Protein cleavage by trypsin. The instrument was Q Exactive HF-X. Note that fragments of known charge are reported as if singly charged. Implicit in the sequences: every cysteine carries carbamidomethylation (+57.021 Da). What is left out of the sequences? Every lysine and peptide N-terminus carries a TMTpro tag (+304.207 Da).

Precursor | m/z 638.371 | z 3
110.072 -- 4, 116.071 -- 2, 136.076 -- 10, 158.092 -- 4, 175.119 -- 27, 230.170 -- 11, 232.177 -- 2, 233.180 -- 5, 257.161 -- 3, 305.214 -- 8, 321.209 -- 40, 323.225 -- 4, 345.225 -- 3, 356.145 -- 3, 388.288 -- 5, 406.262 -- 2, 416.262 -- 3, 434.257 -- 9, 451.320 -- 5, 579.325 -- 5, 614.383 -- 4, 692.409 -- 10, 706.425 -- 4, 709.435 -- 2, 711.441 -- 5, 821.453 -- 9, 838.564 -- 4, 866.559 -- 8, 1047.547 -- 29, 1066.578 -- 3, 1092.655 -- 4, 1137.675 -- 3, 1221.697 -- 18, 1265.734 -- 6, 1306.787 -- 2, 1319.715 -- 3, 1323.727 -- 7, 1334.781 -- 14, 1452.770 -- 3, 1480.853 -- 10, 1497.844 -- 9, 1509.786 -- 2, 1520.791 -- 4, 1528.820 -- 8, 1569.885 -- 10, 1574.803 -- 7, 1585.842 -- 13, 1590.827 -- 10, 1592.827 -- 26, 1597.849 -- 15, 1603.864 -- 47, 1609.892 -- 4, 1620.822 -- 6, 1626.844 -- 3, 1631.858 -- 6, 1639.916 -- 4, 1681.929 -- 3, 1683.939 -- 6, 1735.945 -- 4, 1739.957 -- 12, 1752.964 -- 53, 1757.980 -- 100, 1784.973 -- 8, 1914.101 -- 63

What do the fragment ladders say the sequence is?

For precursor m/z 638.371 and charge 3+: neutral mass 1912.091 Da.

Series: y; read from: C-terminus; start: water plus a proton (19.018):
y1 175.119: +156.101 = R
y3 345.225: +170.106 = tentatively A + V, or G + L/I, order unknown
y4 416.262: +71.037 = A
y5 579.325: +163.063 = Y
y6 692.409: +113.084 = L/I
y7 821.453: +129.044 = E
y9 1047.547: +226.094 = tentatively E + P, order unknown
From the last y ion to the intact peptide (MH+): 865.55 = tentatively E + K(+304.21), after taking off the terminal +304.21, order unknown

Take a proton (1.007) as the start and read the b series from the N-terminus:
b1 434.257: +433.250 = E with the terminal +304.21
b2 866.559: +432.302 = K(+304.21)
b4 1092.655: +226.096 = tentatively E + P, order unknown
b5 1221.697: +129.042 = E
b6 1334.781: +113.084 = L/I
b7 1497.844: +163.063 = Y
b9 1639.916: +142.072 = a mass that would fit A + A
Whole peptide (MH+, less water) minus the last b ion: 255.17 = tentatively R + V, order unknown

Across the two ladders, b 1639.916 to the complement of y 345.225: 71.04 = A
Across the two ladders, b 1639.916 to the complement of y 175.119: 99.07 = V

These singly charged ions give only part of the sequence: EK[226.096]ELYAAVR. I and L are not distinguished.

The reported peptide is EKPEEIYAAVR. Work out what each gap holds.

The gap of 226.096 is PE, calculated 226.095.
Peptide mass: 1912.092 Da (calculated).

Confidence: very high, 99%
Interpreted peaks: 136.076 -> imm Y, 158.092 -> y1-17, 175.119 -> y1, 257.161 -> y2-17, 305.214 -> whole tag, 345.225 -> y3, 356.145 -> internal PEE, 406.262 -> a1, 416.262 -> y4, 434.257 -> b1, 579.325 -> y5, 692.409 -> y6, 821.453 -> y7, 838.564 -> a2, 866.559 -> b2, 1047.547 -> y9, 1092.655 -> b4, 1221.697 -> b5, 1306.787 -> a6, 1334.781 -> b6, 1497.844 -> b7, 1639.916 -> b9